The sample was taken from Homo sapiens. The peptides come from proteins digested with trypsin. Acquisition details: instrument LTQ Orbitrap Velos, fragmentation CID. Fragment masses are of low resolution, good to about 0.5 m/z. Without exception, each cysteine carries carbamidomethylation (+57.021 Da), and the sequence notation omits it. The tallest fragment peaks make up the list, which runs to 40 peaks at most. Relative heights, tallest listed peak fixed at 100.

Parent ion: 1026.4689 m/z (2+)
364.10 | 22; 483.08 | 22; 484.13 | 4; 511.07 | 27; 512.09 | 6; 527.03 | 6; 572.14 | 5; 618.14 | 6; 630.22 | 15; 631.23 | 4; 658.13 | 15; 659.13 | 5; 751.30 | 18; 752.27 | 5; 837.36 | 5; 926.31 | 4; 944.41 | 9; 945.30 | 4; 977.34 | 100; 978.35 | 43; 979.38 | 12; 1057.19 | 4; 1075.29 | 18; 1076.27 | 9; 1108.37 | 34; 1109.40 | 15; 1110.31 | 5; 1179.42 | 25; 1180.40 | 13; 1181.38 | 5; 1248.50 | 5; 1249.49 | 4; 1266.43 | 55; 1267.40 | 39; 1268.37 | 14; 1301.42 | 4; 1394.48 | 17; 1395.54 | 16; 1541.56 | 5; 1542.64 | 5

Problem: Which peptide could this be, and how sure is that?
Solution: [-17.0265]-QHDFFKSAMPEGYVQER
Reliability: 99%
Close rivals: -

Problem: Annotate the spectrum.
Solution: b(3) = 364.10; a(4) = 483.08; b(4) = 511.07; b(4) iso1 = 512.09; a(5) = 630.22; b(5) = 658.13; b(5) iso1 = 659.13; y(6) = 751.30; y(6) iso1 = 752.27; b(8)-18 = 926.31; b(8) = 944.41; b(8) iso1 = 945.30; y(8) = 977.34; y(8) iso1 = 978.35; b(9)-18 = 1057.19; b(9) = 1075.29; b(9) iso1 = 1076.27; y(9) = 1108.37; y(9) iso1 = 1109.40; y(10) = 1179.42; y(10) iso1 = 1180.40; y(11)-18 = 1248.50; y(11) = 1266.43; y(11) iso1 = 1267.40; b(11) = 1301.42; y(12) = 1394.48; y(12) iso1 = 1395.54; y(13) = 1541.56; y(13) iso1 = 1542.64

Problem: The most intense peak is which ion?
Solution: m/z 977.34 is labelled y(8), which refers to the last 8 residues (PEGYVQER), charge 1+.

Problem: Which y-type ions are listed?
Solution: y6, y8, y9, y10, y11, y12 and y13.

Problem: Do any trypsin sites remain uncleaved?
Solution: 1 left uncut: after K6.

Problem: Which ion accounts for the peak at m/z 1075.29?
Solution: The m/z 1075.29 peak is b(9), meaning the first 9 residues (QHDFFKSAM), charge 1+.